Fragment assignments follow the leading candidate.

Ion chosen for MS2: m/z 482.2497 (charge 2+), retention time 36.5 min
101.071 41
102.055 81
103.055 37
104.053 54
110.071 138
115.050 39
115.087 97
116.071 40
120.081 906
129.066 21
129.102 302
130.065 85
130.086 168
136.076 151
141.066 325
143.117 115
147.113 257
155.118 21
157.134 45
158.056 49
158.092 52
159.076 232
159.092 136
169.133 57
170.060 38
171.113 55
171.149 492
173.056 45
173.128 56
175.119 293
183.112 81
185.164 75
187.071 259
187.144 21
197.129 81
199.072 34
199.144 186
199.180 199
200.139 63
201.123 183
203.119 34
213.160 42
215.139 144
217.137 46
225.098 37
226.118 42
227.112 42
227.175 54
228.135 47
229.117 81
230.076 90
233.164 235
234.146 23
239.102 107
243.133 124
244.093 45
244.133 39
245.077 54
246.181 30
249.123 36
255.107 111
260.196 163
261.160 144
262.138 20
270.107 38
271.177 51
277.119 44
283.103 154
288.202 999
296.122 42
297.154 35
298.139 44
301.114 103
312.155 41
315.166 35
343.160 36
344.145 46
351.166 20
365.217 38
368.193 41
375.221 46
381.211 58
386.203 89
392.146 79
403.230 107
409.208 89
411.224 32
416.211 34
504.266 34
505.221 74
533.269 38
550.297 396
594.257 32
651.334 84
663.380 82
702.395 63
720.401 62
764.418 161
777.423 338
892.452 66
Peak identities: 175.119: y1+ +R, 288.202: y2+ +L, 403.230: y3+ +D, 550.297: y4+ +F, 663.380: y5+ +I, 720.401: y6+ +G, 777.423: y7+ +G, 892.452: y8+ +D, 187.071: b2+ +AD, 244.093: b3+ +G, 301.114: b4+ +G, 158.092: y1-NH3+, 271.177: y2-NH3+, 386.203: y3-NH3+, 533.269: y4-NH3+, 702.395: y6-H2O+, 283.103: b4-H2O+, 159.076: a2+, 228.135: internal GGI, 230.076: internal DGG, 343.160: internal DGGI, 120.081: immonium F
Likeliest peptide: ADGGIFDLR
Confidence: confident, 99%
Other contenders: none
Modified residues: none
Backbone bonds with an ion: 8 of 8
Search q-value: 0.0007

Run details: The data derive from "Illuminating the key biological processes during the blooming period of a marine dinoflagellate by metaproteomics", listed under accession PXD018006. Taxonomy: Prorocentrum donghaiense. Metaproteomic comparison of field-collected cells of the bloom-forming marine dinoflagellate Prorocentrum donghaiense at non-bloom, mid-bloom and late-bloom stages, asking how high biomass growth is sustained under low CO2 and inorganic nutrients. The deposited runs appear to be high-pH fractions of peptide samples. Conditions of this sample: material: cells (field phytoplankton); setting: coastal sea, dinoflagellate bloom area; extract: tryptic peptides, high-pH reversed-phase fraction. The digestion used trypsin. Measured on Q Exactive HF (HCD).